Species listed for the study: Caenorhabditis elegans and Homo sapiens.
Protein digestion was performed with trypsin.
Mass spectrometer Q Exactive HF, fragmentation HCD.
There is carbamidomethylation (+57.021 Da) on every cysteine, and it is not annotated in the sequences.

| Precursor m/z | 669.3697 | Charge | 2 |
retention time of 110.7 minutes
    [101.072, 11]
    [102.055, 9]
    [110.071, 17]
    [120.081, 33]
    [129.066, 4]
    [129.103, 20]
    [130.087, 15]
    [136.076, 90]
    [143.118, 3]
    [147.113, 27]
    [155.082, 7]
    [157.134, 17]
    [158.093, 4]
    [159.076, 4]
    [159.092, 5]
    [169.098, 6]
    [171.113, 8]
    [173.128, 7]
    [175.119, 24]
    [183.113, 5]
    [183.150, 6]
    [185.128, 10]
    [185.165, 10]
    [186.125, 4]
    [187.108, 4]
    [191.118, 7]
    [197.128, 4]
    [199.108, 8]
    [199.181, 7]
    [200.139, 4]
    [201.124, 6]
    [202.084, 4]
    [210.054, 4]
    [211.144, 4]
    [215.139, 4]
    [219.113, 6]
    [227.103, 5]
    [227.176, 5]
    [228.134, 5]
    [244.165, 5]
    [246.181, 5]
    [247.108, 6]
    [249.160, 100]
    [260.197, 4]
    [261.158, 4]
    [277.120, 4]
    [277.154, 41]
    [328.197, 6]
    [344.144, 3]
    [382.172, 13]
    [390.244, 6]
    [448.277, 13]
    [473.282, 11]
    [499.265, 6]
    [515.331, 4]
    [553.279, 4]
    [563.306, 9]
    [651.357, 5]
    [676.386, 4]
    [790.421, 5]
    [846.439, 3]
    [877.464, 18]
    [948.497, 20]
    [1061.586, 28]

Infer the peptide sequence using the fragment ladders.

The precursor appears at m/z 669.3697 with charge 2+; its neutral mass is 1336.725 Da.

y ions, from the C-terminus, starting at water plus a proton (19.018):
y1 147.113: +128.095 = K
y2 260.197: +113.084 = L/I
y4 448.277: +188.080 = possibly G + M, or S + T (order not shown)
y5 563.306: +115.029 = D
y6 676.386: +113.080 = L/I
y7 790.421: +114.035 = N
y8 877.464: +87.043 = S
y9 948.497: +71.033 = A
y10 1061.586: +113.089 = L/I
End of the y ladder to MH+: 276.15 = possibly L/I + Y (order not shown)

b fragments, read from the N-terminus, starting with one proton (1.007):
b2 277.154: +276.147 = possibly L/I + Y (order not shown)
b3 390.244: +113.090 = L/I

Putting the steps together: <276.147>LASNLD<188.080>LK. This is not a full sequence. Mass does not tell L from I, so L stands for either.

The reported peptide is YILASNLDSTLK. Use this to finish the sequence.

- YI: calculated 276.147, observed 276.147
- ST: calculated 188.080, observed 188.080
The peptide's calculated mass is 1336.724 Da.

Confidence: confident, 99%
Annotated peaks:
mz,ion
147.113,y1
260.197,y2
448.277,y4
563.306,y5
676.386,y6
790.421,y7
877.464,y8
948.497,y9
1061.586,y10
277.154,b2
390.244,b3
129.103,y1-H2O
130.087,y1-NH3
249.160,a2
157.134,int. LA-CO
159.076,int. AS
185.128,int. LA
197.128,int. TL-H2O
199.181,int. IL-CO
200.139,int. NL-CO
202.084,int. SN
215.139,int. TL
227.176,int. IL
228.134,int. NL
136.076,Imm-Y